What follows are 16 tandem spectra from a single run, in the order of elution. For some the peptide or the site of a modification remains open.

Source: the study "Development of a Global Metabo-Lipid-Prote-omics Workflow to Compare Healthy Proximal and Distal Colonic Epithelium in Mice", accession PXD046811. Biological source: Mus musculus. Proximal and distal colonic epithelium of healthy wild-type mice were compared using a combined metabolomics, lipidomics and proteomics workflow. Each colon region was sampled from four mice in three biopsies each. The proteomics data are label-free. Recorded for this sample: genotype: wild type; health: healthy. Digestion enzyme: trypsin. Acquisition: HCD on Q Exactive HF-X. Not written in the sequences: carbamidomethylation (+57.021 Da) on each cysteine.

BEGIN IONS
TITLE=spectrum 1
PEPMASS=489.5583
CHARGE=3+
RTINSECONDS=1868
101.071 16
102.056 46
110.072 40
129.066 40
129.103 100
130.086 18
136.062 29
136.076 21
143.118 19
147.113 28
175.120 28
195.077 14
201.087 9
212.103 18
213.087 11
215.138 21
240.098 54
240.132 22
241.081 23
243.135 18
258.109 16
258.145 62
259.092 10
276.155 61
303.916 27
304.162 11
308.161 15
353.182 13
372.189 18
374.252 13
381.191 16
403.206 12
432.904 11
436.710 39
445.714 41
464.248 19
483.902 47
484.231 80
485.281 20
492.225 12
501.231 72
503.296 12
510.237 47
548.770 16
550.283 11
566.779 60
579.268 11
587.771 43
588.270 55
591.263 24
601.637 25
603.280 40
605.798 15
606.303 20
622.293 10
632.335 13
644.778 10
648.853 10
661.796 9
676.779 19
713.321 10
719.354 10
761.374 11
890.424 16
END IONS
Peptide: GM[+15.9949]LQEEEEEAKR isolated at M+2, probability 55%; else GM[+15.9949]LQ[+0.9840]EEEEEAKR isolated at M+1, probability 30%
Organism: Mus musculus
Peak identities (first sequence): 175.120 (y1) | 374.252 (y3) | 503.296 (y4) | 632.335 (y5) | 761.374 (y6) | 381.191 (y6++) | 890.424 (y7) | 445.714 (y7++) | 510.237 (y8++) | 485.281 (y4-H2O) | 308.161 (y5-NH3++) | 372.189 (y6-H2O++) | 436.710 (y7-H2O++) | 501.231 (y8-H2O++) | 622.293 (y10-NH3++) | 101.071 (immonium Q) | 102.056 (immonium E)

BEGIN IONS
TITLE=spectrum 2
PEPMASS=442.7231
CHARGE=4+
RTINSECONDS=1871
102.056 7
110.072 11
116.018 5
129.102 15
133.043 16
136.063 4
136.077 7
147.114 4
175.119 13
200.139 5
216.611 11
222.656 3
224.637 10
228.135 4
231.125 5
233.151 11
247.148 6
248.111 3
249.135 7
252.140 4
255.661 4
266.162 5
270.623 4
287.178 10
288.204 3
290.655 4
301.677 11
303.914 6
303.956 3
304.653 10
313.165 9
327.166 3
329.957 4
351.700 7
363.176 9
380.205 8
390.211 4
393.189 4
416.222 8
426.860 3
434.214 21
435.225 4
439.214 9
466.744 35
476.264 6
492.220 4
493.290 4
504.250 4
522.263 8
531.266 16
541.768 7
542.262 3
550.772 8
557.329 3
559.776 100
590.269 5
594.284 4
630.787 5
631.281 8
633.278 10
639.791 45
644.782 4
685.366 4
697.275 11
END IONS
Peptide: KNNIHCNTIAPNAGSR isolated at M+1, probability 10%; else KN[+0.9840]NIHCNTIAPNAGSR, probability 5%; else KNN[+0.9840]IHCNTIAPNAGSR, probability 5%; else another sequence or form, probability 80%
Peak identities (first sequence): 175.119 (y1) | 390.211 (y4) | 504.250 (y5) | 435.225 (y9-NH3++) | 110.072 (immonium H) | 133.043 (immonium C(cam))

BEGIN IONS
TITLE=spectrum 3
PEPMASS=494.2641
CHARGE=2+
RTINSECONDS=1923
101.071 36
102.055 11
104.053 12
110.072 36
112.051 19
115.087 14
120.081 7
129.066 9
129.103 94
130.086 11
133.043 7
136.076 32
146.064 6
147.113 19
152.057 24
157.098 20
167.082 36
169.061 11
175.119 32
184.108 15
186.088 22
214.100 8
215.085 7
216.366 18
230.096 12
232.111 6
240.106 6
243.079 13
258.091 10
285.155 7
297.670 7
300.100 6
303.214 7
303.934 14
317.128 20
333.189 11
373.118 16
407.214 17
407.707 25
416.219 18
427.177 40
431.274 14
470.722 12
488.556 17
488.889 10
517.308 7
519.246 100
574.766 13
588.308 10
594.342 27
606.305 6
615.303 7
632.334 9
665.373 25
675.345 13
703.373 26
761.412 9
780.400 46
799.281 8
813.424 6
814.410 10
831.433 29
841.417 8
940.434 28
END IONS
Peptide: GVQADRVDK, probability 99%
Elemental formula: C40H70N14O15; Precursor mass error: -0.9 ppm; Organism: Mus musculus; Termini: one end was not made by the enzyme
Peak identities: 147.113 (y1) | 517.308 (y4) | 632.334 (y5) | 703.373 (y6) | 831.433 (y7) | 416.219 (y7++) | 157.098 (b2) | 285.155 (b3) | 841.417 (b8) | 130.086 (y1-NH3) | 615.303 (y5-NH3) | 813.424 (y7-H2O) | 814.410 (y7-NH3) | 407.214 (y7-H2O++) | 407.707 (y7-NH3++) | 129.103 (a2) | 101.071 (immonium Q)

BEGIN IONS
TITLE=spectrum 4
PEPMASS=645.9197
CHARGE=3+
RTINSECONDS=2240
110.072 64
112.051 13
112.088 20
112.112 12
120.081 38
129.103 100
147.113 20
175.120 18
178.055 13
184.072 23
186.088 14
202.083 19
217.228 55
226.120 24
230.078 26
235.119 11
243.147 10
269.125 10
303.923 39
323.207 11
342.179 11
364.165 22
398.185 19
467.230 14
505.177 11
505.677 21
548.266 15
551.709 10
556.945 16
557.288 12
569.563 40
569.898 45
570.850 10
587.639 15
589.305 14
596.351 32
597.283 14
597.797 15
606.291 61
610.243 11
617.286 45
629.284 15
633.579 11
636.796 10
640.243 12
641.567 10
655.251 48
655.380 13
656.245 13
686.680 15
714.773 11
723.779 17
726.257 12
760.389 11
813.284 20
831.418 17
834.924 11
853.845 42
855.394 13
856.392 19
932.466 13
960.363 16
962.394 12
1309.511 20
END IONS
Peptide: NDPYHPDHFSCSN[+0.9840]CGK, probability 95%
Elemental formula: C80H110N24O29S2; Precursor mass error: +3.1 ppm; Organism: Mus musculus
Peak identities: 147.113 (y1) | 364.165 (y3) | 726.257 (y6) | 813.284 (y7) | 960.363 (y8) | 1309.511 (y11) | 655.251 (y11++) | 723.779 (y12++) | 853.845 (y14++) | 569.563 (y14+++) | 230.078 (b2) | 129.103 (y1-H2O) | 714.773 (y12-H2O++) | 202.083 (a2) | 640.243 (prec-NH3+++) | 398.185 (internal PYH) | 110.072 (immonium H) | 120.081 (immonium F) | 569.898 (y14+++ isotope)

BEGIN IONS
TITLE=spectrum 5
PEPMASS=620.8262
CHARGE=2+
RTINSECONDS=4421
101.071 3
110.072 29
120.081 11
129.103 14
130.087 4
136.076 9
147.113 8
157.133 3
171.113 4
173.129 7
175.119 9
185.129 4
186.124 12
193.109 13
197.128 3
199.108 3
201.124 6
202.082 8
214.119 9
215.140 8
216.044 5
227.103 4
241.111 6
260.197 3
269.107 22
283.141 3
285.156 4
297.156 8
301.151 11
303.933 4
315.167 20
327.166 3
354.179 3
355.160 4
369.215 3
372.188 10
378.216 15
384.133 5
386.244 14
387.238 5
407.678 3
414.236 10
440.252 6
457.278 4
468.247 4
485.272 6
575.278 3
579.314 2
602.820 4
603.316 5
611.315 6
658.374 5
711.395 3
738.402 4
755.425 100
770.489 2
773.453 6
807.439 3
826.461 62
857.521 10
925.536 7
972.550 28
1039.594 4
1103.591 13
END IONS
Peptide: HMN[+0.9840]SAGVLAALR, probability 70%; else another sequence or form, probability 30%
Peak identities: 175.119 (y1) | 770.489 (y8) | 857.521 (y9) | 972.550 (y10) | 1103.591 (y11) | 269.107 (b2) | 384.133 (b3) | 241.111 (a2) | 315.167 (internal SAGV) | 110.072 (immonium H)

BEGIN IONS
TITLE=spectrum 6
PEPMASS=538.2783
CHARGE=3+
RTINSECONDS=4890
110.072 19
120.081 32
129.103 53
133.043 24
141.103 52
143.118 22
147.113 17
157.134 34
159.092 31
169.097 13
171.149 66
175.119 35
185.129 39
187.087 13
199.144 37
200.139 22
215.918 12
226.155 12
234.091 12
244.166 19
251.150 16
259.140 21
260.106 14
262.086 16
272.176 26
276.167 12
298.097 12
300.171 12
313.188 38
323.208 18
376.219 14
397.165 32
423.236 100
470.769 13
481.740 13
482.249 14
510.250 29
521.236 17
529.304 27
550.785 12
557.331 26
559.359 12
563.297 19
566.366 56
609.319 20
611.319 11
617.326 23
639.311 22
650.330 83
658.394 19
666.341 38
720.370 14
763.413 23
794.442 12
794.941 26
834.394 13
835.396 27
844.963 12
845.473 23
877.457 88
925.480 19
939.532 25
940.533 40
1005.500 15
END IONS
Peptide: VCHLVGINVT[-18.0106]DFTR, probability 30%; else VCHLVGINVTD[-18.0106]FTR, probability 15%; else another sequence or form, probability 55%
Peak identities (first sequence): 175.119 (y1) | 276.167 (y2) | 423.236 (y3) | 720.370 (y6) | 260.106 (b2) | 397.165 (b3) | 510.250 (b4) | 609.319 (b5) | 666.341 (b6) | 259.140 (y2-NH3) | 521.236 (y4-NH3) | 110.072 (immonium H) | 120.081 (immonium F) | 133.043 (immonium C(cam))

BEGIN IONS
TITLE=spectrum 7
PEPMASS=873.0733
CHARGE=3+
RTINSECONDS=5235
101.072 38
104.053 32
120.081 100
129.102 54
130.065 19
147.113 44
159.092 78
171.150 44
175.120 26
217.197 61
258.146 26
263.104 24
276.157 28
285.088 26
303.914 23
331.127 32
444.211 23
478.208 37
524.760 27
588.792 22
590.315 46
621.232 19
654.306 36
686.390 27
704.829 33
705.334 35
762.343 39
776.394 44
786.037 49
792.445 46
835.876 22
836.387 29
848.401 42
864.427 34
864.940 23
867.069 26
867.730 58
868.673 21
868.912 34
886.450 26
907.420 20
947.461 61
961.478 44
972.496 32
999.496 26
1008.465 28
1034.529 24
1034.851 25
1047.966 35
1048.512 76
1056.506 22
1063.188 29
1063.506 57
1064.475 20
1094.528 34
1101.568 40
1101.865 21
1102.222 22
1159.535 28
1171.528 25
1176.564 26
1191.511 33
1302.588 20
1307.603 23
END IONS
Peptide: FDGWDKVVFN[+0.9840]TMQSGQWGKEEK, probability 98%
Elemental formula: C118H169N29O37S; Precursor mass error: +1.0 ppm; Organism: Mus musculus
Peak identities: 147.113 (y1) | 276.157 (y2) | 590.315 (y5) | 776.394 (y6) | 961.478 (y8) | 1048.512 (y9) | 524.760 (y9++) | 1176.564 (y10) | 588.792 (y10++) | 1307.603 (y11) | 654.306 (y11++) | 704.829 (y12++) | 762.343 (y13++) | 835.876 (y14++) | 1056.506 (y18++) | 263.104 (b2) | 621.232 (b5) | 848.401 (b7) | 947.461 (b8) | 1094.528 (b9) | 1171.528 (b20++) | 129.102 (y1-H2O) | 258.146 (y2-H2O) | 886.450 (y7-H2O) | 444.211 (y7-NH3++) | 1159.535 (y10-NH3) | 867.069 (prec-H2O+++) | 101.072 (immonium Q) | 104.053 (immonium M) | 120.081 (immonium F) | 159.092 (immonium W) | 705.334 (y12++ isotope)

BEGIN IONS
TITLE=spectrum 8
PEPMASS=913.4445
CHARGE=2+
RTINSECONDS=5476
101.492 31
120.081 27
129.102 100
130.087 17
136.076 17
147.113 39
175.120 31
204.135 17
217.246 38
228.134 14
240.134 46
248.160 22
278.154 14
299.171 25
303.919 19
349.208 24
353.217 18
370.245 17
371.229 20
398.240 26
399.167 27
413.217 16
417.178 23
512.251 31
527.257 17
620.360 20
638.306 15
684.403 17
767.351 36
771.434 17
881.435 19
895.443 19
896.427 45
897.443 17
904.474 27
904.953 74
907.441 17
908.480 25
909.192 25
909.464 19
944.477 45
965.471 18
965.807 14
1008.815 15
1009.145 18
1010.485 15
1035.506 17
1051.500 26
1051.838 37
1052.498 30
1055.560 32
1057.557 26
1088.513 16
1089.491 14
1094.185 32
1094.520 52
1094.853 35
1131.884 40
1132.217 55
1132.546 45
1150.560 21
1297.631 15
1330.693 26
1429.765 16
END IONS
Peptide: KLQ[+0.9840]DFASTIEVMEEGK, probability 25%; else KLQDFASTIEVMEEGK isolated at M+1, probability 5%; else another sequence or form, probability 70%
Peak identities (first sequence): 147.113 (y1) | 204.135 (y2) | 1035.506 (y9) | 371.229 (b3) | 129.102 (y1-H2O) | 130.087 (y1-NH3) | 353.217 (b3-H2O) | 904.953 (prec-NH3++) | 120.081 (immonium F)

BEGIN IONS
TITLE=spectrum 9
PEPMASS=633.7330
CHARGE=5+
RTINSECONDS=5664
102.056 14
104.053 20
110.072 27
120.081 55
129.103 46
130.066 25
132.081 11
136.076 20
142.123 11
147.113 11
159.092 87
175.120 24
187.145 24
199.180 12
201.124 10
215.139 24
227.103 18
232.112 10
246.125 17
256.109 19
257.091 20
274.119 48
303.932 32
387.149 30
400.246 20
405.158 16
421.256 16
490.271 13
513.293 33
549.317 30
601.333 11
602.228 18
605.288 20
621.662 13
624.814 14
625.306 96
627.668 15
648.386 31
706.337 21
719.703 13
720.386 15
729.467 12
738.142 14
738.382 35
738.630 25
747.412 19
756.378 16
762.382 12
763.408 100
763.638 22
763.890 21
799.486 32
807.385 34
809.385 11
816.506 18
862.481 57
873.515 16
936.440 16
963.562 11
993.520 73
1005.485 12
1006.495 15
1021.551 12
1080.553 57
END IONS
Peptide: no confident match

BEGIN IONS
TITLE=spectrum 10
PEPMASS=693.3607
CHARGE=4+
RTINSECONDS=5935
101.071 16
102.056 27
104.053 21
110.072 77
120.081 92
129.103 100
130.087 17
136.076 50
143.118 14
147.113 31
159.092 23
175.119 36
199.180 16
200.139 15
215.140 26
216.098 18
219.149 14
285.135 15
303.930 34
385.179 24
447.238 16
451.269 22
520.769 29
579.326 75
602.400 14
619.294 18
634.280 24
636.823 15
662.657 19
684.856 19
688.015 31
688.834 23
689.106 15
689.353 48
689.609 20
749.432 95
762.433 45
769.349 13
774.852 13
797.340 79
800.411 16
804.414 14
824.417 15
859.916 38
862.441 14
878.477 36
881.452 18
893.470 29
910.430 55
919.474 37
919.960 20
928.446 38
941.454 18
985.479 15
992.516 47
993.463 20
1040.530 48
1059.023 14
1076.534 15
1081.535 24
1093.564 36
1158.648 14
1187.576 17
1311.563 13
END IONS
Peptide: KATAAVIFLHGLGDTGHGW[+31.9898]AEAFAGIK, probability 30%; else another sequence or form, probability 70%
Peak identities: 147.113 (y1) | 1081.535 (y10) | 688.834 (y13++) | 774.852 (y15++) | 859.916 (y17++) | 928.446 (y18++) | 619.294 (y18+++) | 800.411 (y23+++) | 881.452 (y26+++) | 200.139 (b2) | 129.103 (y1-H2O) | 130.087 (y1-NH3) | 689.106 (prec-NH3++++) | 102.056 (immonium E) | 110.072 (immonium H) | 120.081 (immonium F) | 159.092 (immonium W) | 689.353 (prec-NH3++++ isotope) | 689.609 (prec-NH3++++ 2nd isotope)

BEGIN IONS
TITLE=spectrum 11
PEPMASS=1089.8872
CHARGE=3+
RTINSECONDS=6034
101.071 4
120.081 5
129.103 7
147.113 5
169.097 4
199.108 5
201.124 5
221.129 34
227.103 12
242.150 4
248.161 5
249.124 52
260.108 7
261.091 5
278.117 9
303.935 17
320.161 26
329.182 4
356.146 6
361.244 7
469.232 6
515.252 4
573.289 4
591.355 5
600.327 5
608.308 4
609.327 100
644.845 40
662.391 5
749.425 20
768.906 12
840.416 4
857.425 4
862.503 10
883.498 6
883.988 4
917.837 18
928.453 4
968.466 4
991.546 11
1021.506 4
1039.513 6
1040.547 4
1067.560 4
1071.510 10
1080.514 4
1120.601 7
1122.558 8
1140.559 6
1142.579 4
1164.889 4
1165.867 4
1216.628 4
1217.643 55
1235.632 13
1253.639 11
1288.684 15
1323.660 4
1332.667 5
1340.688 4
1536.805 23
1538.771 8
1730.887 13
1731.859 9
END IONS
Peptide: not identified

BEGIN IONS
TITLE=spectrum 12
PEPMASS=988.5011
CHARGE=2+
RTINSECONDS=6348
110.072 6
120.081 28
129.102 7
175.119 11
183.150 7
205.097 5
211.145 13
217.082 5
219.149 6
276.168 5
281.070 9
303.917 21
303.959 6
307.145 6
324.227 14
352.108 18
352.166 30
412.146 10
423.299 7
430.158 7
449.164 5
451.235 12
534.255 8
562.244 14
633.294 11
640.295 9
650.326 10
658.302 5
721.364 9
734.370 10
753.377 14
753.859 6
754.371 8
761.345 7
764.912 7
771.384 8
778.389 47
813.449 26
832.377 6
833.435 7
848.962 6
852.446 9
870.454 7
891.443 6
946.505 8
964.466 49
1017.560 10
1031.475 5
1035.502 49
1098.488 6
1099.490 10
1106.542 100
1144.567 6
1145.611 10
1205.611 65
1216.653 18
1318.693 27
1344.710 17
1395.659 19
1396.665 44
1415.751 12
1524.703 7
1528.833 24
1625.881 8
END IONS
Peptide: TN[+0.9840]GSSPLLVAAWGACTLTR, probability 98%
Elemental formula: C85H138N24O28S; Precursor mass error: +2.2 ppm; Organism: Mus musculus
Peak identities: 175.119 (y1) | 276.168 (y2) | 650.326 (y5) | 721.364 (y6) | 778.389 (y7) | 964.466 (y8) | 1035.502 (y9) | 1106.542 (y10) | 1205.611 (y11) | 1318.693 (y12) | 1528.833 (y14) | 764.912 (y14++) | 217.082 (b2) | 658.302 (b7) | 771.384 (b8) | 870.454 (b9) | 633.294 (y5-NH3) | 430.158 (b5-H2O) | 640.295 (b7-H2O) | 753.377 (b8-H2O) | 754.371 (b8-NH3) | 852.446 (b9-H2O) | 183.150 (internal PL-CO) | 211.145 (internal PL) | 324.227 (internal PLL) | 423.299 (internal PLLV)

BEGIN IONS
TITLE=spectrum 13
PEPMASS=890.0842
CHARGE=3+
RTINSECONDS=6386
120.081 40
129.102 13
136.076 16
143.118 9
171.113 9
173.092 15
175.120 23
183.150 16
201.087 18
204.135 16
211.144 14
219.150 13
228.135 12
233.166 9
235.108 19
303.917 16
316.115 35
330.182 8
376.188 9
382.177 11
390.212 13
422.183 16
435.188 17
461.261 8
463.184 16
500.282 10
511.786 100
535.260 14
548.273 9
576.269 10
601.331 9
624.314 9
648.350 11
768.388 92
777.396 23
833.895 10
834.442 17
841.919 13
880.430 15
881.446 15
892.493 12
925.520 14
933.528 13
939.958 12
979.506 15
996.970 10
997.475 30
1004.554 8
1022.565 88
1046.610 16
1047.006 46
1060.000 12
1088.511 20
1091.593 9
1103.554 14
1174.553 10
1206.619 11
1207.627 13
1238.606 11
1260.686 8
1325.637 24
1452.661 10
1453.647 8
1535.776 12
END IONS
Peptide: AEDFIVDVIN[+0.9840]VDYGMEDKNPIDR, probability 80%; else another sequence or form, probability 20%
Peak identities: 175.120 (y1) | 500.282 (y4) | 1174.553 (y10) | 1452.661 (y12) | 939.958 (y16++) | 997.475 (y17++) | 1047.006 (y18++) | 1103.554 (y19++) | 201.087 (b2) | 316.115 (b3) | 463.184 (b4) | 576.269 (b5) | 173.092 (a2) | 435.188 (a4) | 548.273 (a5) | 376.188 (internal DFI) | 120.081 (immonium F) | 136.076 (immonium Y)

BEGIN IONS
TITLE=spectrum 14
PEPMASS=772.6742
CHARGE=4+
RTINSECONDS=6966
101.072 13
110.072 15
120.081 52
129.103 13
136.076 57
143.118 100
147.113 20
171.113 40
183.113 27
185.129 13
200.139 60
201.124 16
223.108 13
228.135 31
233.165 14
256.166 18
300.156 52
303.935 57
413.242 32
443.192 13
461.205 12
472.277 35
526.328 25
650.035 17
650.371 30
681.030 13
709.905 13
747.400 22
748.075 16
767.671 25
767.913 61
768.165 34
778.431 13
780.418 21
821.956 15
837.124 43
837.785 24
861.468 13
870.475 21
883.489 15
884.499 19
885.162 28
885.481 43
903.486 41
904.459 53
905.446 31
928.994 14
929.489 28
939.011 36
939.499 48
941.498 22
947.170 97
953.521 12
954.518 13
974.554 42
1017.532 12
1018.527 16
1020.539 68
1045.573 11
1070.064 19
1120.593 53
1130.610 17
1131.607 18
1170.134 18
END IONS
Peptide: QVSYVGLVTVYAYSHSVSLVRGEIGFVR isolated at M+2, probability 90%
Elemental formula: C142H221N37O40; Organism: Mus musculus
Peak identities: 709.905 (y13++) | 778.431 (y14++) | 821.956 (y15++) | 903.486 (y16++) | 939.011 (y17++) | 1020.539 (y18++) | 1070.064 (y19++) | 1120.593 (y20++) | 1170.134 (y21++) | 780.418 (y21+++) | 837.124 (y23+++) | 953.521 (y26+++) | 228.135 (b2) | 747.400 (b7) | 461.205 (b4-NH3) | 1018.527 (b19-H2O++) | 101.072 (a1) | 200.139 (a2) | 767.671 (prec-H2O++++) | 767.913 (prec-NH3++++) | 300.156 (internal GEI) | 110.072 (immonium H) | 120.081 (immonium F) | 136.076 (immonium Y) | 768.165 (prec-NH3++++ isotope)

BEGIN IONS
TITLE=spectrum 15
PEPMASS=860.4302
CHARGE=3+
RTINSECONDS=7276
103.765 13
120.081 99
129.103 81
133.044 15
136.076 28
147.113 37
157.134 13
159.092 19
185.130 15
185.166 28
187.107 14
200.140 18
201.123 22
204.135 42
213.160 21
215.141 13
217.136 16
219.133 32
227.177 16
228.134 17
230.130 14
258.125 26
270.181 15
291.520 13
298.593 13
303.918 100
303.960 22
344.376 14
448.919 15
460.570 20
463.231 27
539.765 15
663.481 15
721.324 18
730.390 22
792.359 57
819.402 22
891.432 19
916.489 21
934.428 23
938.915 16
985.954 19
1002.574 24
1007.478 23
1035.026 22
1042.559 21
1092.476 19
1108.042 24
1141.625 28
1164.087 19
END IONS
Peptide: AWVWRPFVVLEEMDDIQCVGK isolated at M+2, probability 90%
Elemental formula: C118H177N29O32S2; Organism: Mus musculus
Peak identities: 147.113 (y1) | 204.135 (y2) | 463.231 (y4) | 819.402 (y7) | 934.428 (y8) | 891.432 (y15++) | 258.125 (b2) | 1042.559 (b8) | 1141.625 (b9) | 129.103 (y1-H2O) | 187.107 (y2-NH3) | 230.130 (a2) | 120.081 (immonium F) | 133.044 (immonium C(cam)) | 159.092 (immonium W)

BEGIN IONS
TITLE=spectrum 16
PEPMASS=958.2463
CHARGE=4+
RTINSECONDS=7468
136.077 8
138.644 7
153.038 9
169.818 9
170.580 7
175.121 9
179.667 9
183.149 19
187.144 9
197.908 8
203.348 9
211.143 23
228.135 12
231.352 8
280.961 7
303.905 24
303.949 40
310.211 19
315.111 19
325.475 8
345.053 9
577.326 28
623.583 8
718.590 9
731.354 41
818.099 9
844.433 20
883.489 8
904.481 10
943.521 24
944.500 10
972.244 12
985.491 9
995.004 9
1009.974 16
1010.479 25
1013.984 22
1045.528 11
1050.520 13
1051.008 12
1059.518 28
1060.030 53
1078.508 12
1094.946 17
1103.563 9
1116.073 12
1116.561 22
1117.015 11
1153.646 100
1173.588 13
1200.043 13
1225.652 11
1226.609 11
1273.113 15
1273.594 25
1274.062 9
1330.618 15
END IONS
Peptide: EKEYLQTLHFDTLLDDGVINMSIPIVLPVSADDK isolated at M+1, probability 35%; else EKEYLQTLHFDTLLDDGVIN[+0.9840]MSIPIVLPVSADDK, probability 20%; else EKEYLQ[+0.9840]TLHFDTLLDDGVINMSIPIVLPVSADDK, probability 5%; else another sequence or form, probability 40%
Peak identities (first sequence): 731.354 (y7) | 844.433 (y8) | 943.521 (y9) | 1153.646 (y11) | 577.326 (y11++) | 1009.974 (b17++) | 1059.518 (b18++) | 1116.073 (b19++) | 1050.520 (b18-H2O++) | 1051.008 (b18-NH3++) | 1273.113 (b22-H2O++) | 1273.594 (b22-NH3++) | 310.211 (internal PIV) | 136.077 (immonium Y) | 1010.479 (b17++ isotope)